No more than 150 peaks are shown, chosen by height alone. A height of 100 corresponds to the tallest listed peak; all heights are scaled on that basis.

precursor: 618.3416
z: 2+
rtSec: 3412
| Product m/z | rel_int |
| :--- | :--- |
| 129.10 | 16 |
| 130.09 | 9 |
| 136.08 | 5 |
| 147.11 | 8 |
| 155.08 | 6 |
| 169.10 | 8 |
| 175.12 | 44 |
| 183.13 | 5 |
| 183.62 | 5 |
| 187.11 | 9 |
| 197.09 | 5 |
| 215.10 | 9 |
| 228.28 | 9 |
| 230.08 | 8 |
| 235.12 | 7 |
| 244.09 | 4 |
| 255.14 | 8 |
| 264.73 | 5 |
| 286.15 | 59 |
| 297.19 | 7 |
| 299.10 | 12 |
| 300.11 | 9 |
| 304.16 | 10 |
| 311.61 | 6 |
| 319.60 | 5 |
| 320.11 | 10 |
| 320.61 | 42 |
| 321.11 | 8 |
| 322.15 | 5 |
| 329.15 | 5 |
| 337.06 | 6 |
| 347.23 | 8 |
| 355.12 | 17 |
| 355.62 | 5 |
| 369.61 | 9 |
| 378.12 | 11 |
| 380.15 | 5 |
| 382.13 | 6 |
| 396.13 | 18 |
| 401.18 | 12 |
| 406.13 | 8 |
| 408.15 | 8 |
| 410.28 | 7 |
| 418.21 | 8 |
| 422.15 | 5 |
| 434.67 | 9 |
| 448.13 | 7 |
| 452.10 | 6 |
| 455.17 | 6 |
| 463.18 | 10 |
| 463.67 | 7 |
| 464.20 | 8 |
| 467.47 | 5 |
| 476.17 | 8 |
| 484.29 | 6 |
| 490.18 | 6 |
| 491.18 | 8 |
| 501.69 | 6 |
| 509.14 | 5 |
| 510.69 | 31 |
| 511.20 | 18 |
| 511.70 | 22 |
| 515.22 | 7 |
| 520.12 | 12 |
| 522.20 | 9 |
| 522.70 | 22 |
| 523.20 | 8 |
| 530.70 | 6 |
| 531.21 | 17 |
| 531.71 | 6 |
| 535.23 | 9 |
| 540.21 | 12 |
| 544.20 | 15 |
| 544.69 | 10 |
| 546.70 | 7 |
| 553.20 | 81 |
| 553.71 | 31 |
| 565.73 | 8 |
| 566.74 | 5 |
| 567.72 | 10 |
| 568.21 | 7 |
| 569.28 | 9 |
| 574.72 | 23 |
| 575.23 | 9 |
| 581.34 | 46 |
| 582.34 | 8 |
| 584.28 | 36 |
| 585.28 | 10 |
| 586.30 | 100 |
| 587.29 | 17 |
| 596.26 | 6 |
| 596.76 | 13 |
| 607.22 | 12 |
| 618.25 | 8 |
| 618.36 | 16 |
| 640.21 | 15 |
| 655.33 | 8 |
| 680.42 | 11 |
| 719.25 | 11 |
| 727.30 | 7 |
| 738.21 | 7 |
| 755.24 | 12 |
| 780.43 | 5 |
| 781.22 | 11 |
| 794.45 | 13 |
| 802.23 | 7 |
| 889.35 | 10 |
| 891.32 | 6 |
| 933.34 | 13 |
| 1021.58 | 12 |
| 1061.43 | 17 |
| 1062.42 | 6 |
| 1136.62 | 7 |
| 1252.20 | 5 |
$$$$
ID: VDGGLNVPHSIK
Estimated probability: 90%
Alternative assignments: nothing close
Error: +1.3 ppm
Matched intensity: 13%
Bond coverage: 9 of 11
Source protein: Large ribosomal subunit protein uL18 (RpL5, O76190)
Position in protein: 167-178
Protein's organism: Bombyx mori
Observed mass: 1234.669 Da
Peptide ends: one end was not made by the enzyme
Stretches of unproven order: S10-I11
Annotation:
y5: 581.34
y1-H2O: 129.10
y7: 794.45
y10: 1021.58
y6: 680.42
b2: 215.10
a2: 187.11
y1-NH3: 130.09
y1: 147.11
y3: 347.23
y5 iso1: 582.34
b7: 655.33
y11: 1136.62
y4: 484.29
b4: 329.15
b2-H2O: 197.09

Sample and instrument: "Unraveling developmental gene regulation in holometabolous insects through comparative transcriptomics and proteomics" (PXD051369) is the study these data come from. The sample was prepared from Bombyx mori. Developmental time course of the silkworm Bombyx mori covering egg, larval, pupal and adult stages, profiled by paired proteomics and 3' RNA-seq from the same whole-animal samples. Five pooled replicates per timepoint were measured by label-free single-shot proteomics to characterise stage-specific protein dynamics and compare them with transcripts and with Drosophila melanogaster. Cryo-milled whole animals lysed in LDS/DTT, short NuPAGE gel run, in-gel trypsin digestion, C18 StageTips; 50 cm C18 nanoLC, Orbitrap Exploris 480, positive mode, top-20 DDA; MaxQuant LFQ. Recorded for this sample: material: whole animal; time: pupa, day 3 post-pupation; stage: pupa. Enzyme used for proteolysis: trypsin. Instrument and fragmentation method: Orbitrap Exploris 480, HCD.